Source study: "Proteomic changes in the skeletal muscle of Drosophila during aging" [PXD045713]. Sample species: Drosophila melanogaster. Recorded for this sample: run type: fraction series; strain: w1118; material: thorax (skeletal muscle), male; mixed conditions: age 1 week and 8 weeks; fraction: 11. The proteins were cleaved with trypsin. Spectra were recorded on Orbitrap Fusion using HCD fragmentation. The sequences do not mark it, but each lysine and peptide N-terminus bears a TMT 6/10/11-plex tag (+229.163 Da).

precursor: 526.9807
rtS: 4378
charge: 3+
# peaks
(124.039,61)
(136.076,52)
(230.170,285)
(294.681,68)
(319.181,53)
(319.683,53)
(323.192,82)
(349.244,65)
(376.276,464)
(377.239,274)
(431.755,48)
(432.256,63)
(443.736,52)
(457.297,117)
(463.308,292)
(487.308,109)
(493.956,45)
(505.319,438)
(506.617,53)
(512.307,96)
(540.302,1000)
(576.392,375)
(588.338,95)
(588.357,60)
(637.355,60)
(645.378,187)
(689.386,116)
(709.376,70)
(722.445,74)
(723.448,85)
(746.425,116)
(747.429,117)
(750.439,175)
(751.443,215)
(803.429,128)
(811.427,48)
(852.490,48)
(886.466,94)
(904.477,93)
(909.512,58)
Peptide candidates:
1. LNMTNTVLSK - very high
Modified residues: only the fixed ones
Chemical formula: C63[13C]8H125N15[15N]2O20S
Calculated monoisotopic mass: 1577.9217 Da
Precursor mass error: -0.9 ppm
Intensity explained: 34%
Backbone bonds with an ion: 8 of 9
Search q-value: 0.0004
Source protein: Bifunctional glutamate/proline--tRNA ligase (GluProRS, P28668)
Location: 432-441
Organism: Drosophila melanogaster
Observed mass: 1577.920 Da
Residues the ladder does not order: L1-N2
Ions assigned: {"cleaved tag": 230.170, "y1": 376.276, "b2": 457.297, "y2": 463.308, "y3": 576.392, "b3": 588.338, "b4": 689.386, "b5": 803.429, "b6-18": 886.466, "b6": 904.477}